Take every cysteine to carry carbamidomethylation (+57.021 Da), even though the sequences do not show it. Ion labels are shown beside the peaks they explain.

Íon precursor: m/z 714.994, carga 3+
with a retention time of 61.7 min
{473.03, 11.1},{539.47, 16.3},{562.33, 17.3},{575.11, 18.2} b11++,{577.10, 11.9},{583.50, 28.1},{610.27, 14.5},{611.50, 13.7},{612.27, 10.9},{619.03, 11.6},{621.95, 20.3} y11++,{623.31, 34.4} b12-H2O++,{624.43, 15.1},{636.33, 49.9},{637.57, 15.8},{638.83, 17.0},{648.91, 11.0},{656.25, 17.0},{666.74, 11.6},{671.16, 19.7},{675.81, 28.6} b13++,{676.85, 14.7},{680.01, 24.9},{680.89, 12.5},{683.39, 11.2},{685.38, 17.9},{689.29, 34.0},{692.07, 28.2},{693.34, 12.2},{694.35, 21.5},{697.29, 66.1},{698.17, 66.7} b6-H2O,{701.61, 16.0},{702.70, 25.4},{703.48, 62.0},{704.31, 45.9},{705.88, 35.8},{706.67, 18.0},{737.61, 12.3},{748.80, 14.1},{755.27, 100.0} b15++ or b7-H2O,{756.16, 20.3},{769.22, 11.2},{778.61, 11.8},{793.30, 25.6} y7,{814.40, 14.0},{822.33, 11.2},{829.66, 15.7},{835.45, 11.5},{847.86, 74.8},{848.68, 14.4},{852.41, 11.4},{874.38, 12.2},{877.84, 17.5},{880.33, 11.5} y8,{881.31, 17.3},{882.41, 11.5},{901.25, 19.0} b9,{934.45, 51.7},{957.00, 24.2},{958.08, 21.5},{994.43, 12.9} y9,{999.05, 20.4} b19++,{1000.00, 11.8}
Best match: VLNMEEGGAFTNSSAEDMLK
ID confidence: 90%
Modifications: none
Calculated monoisotopic mass: 2141.9609 Da
Explained intensity: 24%
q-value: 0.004
Order not fixed by the main ion series: V1-A9, F10-T11, S14-L19

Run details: Proteins were subjected to digestion with trypsin. The data were collected using CID fragmentation. Low-resolution MS/MS; allow 0.5 m/z on fragment masses.